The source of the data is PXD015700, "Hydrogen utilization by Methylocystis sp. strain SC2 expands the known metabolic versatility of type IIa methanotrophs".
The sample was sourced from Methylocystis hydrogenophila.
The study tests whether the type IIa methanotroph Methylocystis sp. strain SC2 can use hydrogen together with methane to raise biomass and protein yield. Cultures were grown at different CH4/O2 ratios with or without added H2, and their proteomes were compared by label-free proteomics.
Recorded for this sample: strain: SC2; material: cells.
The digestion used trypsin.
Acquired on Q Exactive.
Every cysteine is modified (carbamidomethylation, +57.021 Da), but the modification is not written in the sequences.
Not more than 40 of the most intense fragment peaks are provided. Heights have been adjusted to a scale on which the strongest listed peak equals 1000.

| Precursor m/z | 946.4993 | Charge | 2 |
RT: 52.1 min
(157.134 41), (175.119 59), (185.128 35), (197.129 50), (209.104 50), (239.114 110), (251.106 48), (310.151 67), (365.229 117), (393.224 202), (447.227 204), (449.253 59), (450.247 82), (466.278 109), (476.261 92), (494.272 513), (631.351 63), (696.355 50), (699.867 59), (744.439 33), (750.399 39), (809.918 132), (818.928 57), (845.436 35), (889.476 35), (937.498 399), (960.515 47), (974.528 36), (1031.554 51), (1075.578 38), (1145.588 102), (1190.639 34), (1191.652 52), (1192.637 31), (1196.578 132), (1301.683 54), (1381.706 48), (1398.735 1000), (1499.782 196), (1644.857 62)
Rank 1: ALAHTPGVNAASVNLATER, 99%
PTMs: none | Calculated mass: 1890.9912 Da | Error: -3.8 ppm | Matched intensity: 79% | Observed mass: 1890.984 Da
Peak identities:
m/z 157.13: a2
m/z 175.12: y1
m/z 185.13: b2
m/z 209.10: int. AH
m/z 239.11: int. HT
m/z 310.15: int. AHT
m/z 365.23: a4
m/z 393.22: b4
m/z 466.28: a5
m/z 476.26: b5-H2O
m/z 494.27: b5
m/z 699.87: y14++
m/z 750.40: y15++
m/z 809.92: y16-H2O++
m/z 818.93: y16++
m/z 845.44: y17-H2O++
m/z 889.48: y8
m/z 937.50: precursor-H2O++
m/z 960.52: y9
m/z 1031.55: y10
m/z 1145.59: y11
m/z 1301.68: y13
m/z 1381.71: y14-NH3
m/z 1398.74: y14
m/z 1499.78: y15